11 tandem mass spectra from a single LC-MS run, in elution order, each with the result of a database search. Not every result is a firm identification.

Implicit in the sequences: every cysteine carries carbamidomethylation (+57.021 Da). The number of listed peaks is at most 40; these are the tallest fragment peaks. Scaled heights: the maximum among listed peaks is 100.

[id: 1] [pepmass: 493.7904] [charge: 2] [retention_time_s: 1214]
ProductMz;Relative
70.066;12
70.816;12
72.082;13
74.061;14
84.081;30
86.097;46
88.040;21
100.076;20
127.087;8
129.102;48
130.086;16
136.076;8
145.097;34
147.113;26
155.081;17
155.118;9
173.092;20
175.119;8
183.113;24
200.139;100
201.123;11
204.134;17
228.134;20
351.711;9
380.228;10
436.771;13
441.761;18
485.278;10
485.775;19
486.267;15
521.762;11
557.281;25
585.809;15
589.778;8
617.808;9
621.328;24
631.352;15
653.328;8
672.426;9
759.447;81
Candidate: NLSQR[Methyl]VAGK
Assignment confidence: 0.85
Competing matches: something else (prob. 0.15)
Mods: methylation on R5
Theoretical neutral mass: 985.5669 Da
Fragment ions: 147.11: y1, 204.13: y2, 759.45: y7, 380.23: y7^2, 436.77: y8^2, 228.13: b2, 129.10: y1-18, 130.09: y1-17, 200.14: a2, 485.28: parent-17^2, 183.11: internal LS-18, 201.12: internal LS, 72.08: imm V, 84.08: imm K-17, 86.10: imm L/I

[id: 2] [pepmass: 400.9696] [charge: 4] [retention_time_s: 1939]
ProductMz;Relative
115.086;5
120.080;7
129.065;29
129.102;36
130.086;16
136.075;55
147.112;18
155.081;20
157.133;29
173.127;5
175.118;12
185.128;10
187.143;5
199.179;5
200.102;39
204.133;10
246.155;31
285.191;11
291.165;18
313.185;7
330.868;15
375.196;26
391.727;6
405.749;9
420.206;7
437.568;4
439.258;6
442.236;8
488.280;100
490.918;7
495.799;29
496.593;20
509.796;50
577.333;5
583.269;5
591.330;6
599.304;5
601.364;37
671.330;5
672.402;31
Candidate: IGRN[Deamidated]VLRAHYESGK
Assignment confidence: 0.95
Mods: deamidation on N4
Theoretical neutral mass: 1599.8481 Da
Fragment ions: 147.11: y1, 204.13: y2, 291.17: y3, 420.21: y4, 583.27: y5, 496.59: y13^3, 442.24: b4, 405.75: b7^2, 509.80: b9^2, 591.33: b10^2, 437.57: b11^3, 129.10: y1-18, 130.09: y1-17, 136.08: imm Y

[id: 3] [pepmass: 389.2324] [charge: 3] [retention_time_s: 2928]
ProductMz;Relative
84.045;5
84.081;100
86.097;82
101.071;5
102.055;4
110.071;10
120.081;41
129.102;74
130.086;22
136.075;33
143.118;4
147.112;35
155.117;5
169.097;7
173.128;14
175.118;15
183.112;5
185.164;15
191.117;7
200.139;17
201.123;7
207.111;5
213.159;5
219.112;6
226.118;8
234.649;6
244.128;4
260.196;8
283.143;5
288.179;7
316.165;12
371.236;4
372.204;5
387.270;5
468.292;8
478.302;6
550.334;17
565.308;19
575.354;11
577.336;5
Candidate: KFADKPAFLK selected as M+1
Assignment confidence: 0.70
Competing matches: something else (prob. 0.30)
Fragment ions: 147.11: y1, 260.20: y2, 478.30: y4, 575.35: y5, 288.18: y5^2, 129.10: y1-18, 130.09: y1-17, 316.17: internal PAF, 84.08: imm K-17, 86.10: imm L/I, 120.08: imm F

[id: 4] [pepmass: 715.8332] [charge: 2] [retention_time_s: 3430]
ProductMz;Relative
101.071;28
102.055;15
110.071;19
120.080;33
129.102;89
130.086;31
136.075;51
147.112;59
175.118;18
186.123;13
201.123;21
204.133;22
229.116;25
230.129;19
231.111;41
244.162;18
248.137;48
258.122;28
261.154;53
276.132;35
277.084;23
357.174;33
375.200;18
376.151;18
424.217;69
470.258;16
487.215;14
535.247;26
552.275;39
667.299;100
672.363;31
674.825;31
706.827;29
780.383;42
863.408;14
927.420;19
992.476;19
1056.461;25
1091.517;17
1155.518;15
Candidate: QFVEM[Oxidation]IN[Deamidated]QYGGK
Assignment confidence: 0.98
Mods: oxidation on M5 and deamidation on N7
Theoretical neutral mass: 1429.6548 Da
Fragment ions: 147.11: y1, 204.13: y2, 261.15: y3, 424.22: y4, 552.28: y5, 667.30: y6, 780.38: y7, 927.42: y8, 1056.46: y9, 1155.52: y10, 276.13: b2, 375.20: b3, 129.10: y1-18, 130.09: y1-17, 186.12: y2-18, 535.25: y5-17, 258.12: b2-18, 487.22: b4-17, 101.07: a1, 248.14: a2, 706.83: parent-18^2, 201.12: internal VE-28, 229.12: internal VE, 277.08: internal EM[Oxidation], 357.17: internal IN[Deamidated]Q, 376.15: internal VEM[Oxidation], 102.06: imm E, 120.08: imm F, 136.08: imm Y

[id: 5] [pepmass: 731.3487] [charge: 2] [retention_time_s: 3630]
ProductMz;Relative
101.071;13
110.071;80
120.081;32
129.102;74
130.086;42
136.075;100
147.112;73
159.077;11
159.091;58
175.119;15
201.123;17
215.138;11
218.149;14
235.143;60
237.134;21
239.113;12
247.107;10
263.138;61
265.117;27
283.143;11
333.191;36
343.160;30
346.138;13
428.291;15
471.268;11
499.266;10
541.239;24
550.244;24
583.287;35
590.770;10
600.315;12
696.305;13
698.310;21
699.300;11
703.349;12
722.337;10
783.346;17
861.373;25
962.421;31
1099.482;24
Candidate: VYVHTYDSYWK selected as M+1
Assignment confidence: 0.99
Mods: none
Theoretical neutral mass: 1459.6772 Da
Fragment ions: 147.11: y1, 333.19: y2, 583.29: y4, 698.31: y5, 861.37: y6, 962.42: y7, 1099.48: y8, 550.24: y8^2, 263.14: b2, 499.27: b4, 600.32: b5, 129.10: y1-18, 130.09: y1-17, 541.24: y8-18^2, 590.77: y9-18^2, 235.14: a2, 471.27: a4, 722.34: parent-17^2, 237.13: internal VH, 239.11: internal HT, 247.11: internal TY-18, 265.12: internal TY, 110.07: imm H, 136.08: imm Y, 159.09: imm W

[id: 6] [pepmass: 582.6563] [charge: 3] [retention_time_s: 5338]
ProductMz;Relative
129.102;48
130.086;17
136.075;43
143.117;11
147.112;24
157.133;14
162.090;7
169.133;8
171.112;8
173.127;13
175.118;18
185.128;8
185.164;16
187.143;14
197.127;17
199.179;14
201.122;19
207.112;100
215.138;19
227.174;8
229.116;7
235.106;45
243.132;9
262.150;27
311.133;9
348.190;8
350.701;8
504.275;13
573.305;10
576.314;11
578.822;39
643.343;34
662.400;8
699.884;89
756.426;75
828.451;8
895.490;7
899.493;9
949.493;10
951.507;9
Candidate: unidentified

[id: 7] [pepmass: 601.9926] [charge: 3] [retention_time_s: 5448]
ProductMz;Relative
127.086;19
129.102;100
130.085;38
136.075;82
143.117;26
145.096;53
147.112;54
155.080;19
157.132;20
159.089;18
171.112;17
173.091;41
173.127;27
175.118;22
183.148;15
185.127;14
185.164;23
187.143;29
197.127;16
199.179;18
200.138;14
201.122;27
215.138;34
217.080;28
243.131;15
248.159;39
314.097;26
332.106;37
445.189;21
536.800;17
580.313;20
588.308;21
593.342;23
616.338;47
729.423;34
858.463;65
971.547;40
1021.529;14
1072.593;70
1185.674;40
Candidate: no confident match

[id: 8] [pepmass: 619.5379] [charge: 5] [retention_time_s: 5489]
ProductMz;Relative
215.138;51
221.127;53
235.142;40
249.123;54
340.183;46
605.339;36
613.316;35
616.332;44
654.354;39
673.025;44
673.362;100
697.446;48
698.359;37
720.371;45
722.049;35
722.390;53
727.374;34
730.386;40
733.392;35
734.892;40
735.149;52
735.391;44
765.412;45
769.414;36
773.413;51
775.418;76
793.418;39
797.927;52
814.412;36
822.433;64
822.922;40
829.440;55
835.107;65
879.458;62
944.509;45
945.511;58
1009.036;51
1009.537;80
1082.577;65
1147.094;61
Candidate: GVFTGKPLEFGGSLARTEATGYGVHLTAKK selected as M+1
Assignment confidence: 0.60
Competing matches: something else (prob. 0.40)
Fragment ions: 1009.04: y20^2, 673.03: y20^3, 1082.58: y21^2, 722.05: y21^3, 1147.09: y22^2, 835.11: y24^3, 340.18: internal PLE, 673.36: y20^3 13C, 722.39: y21^3 13C, 1009.54: y20^2 13C

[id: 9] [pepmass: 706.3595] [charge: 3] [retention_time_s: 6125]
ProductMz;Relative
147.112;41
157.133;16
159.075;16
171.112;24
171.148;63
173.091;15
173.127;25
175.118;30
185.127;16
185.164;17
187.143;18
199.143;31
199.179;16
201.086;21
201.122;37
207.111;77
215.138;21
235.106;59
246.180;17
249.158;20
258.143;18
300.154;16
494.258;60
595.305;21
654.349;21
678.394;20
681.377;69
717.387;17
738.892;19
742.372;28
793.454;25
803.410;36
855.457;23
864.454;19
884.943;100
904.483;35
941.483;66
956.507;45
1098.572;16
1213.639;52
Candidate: AYIYEDLRSTPELSFGVR selected as M+1
Assignment confidence: 0.90
Mods: none
Theoretical neutral mass: 2115.0637 Da
Fragment ions: 175.12: y1, 678.39: y6, 904.48: y8, 681.38: y12^2, 738.89: y13^2, 803.41: y14^2, 884.94: y15^2, 941.48: y16^2, 235.11: b2, 494.26: y9-18^2, 207.11: a2, 173.13: internal LS-28, 201.12: internal LS

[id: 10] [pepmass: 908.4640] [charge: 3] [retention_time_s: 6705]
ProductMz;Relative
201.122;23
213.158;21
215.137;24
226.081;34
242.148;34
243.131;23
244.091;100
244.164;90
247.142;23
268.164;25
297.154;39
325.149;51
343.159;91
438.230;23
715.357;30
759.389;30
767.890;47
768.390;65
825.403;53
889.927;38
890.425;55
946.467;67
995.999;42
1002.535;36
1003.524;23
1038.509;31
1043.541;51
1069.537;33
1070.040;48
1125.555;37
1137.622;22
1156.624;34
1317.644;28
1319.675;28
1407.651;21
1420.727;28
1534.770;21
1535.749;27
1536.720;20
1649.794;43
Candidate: ENVLQFVLEDNTYITARPSGTEPK selected as M+2
Assignment confidence: 0.99
Mods: none
Theoretical neutral mass: 2720.3657 Da
Fragment ions: 244.16: y2, 715.36: y7, 1043.54: y10, 1156.62: y11, 1319.68: y12, 1420.73: y13, 1534.77: y14, 767.89: y14^2, 1649.79: y15, 825.40: y15^2, 889.93: y16^2, 946.47: y17^2, 996.00: y18^2, 1069.54: y19^2, 244.09: b2, 343.16: b3, 226.08: b2-18, 325.15: b3-18, 438.23: b4-18, 213.16: internal VL, 215.14: internal IT, 242.15: internal LQ, 243.13: internal LE, 247.14: internal FV, 768.39: y14^2 13C, 890.43: y16^2 13C, 1070.04: y19^2 13C

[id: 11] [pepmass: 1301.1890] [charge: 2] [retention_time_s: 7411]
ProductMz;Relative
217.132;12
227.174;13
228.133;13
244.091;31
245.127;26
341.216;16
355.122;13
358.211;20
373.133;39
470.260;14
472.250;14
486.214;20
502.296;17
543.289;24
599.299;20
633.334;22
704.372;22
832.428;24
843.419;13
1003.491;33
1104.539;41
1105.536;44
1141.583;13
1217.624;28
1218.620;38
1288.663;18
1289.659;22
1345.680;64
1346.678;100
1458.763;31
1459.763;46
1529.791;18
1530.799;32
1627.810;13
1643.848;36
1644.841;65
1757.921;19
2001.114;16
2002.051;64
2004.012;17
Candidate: LLNEEPFINALGALTGNQAMQQVK selected as M+2
Assignment confidence: 0.90
Competing matches: LLNEEPFIN[Deamidated]ALGALTGNQAMQQVK selected as M+1 (prob. 0.10)
The extra dalton could be deamidation or an isotope peak.
Mods: none
Theoretical neutral mass: 2598.3476 Da
Fragment ions for the leading candidate: 502.30: y4, 633.33: y5, 704.37: y6, 832.43: y7, 1003.49: y9, 1104.54: y10, 1217.62: y11, 1288.66: y12, 1345.68: y13, 1458.76: y14, 1529.79: y15, 1643.85: y16, 227.17: b2, 341.22: b3, 470.26: b4, 599.30: b5, 843.42: b7, 1141.58: b10, 355.12: internal NEE-18, 358.21: internal PFI, 373.13: internal NEE, 472.25: internal PFIN, 486.21: internal LNEE, 543.29: internal PFINA, 1105.54: y10 13C, 1218.62: y11 13C, 1289.66: y12 13C, 1346.68: y13 13C, 1459.76: y14 13C, 1530.80: y15 13C, 1644.84: y16 13C

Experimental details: Enzymatic digestion was performed using trypsin. Data were collected with HCD fragmentation on Q Exactive Plus.